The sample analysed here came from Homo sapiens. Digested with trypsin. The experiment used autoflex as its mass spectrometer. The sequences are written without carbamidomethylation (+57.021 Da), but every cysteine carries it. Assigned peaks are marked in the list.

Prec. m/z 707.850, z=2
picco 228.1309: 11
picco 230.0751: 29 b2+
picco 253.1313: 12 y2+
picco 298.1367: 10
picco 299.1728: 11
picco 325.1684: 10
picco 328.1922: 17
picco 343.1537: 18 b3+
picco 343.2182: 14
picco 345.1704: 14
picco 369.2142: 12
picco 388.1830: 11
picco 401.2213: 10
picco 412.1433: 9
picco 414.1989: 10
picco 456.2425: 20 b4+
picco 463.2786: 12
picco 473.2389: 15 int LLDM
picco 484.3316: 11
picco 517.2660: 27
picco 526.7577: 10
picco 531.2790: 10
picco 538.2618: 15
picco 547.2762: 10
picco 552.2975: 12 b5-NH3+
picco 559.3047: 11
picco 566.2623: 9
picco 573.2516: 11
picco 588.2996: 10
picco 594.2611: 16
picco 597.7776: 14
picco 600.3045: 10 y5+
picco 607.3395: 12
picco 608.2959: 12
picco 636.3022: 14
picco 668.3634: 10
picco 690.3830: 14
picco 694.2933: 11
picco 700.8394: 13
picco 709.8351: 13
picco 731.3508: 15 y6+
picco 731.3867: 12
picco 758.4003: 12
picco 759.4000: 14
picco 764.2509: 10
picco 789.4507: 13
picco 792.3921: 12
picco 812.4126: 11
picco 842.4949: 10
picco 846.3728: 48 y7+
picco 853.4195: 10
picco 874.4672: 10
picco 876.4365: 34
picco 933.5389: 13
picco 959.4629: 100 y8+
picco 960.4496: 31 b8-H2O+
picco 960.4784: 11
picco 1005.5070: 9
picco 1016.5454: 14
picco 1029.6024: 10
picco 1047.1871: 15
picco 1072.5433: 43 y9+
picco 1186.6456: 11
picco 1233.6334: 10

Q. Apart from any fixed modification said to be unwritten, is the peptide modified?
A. The answer is no.

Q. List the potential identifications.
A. {"DNLLLDMYLAPH": "almost certain, 99%"}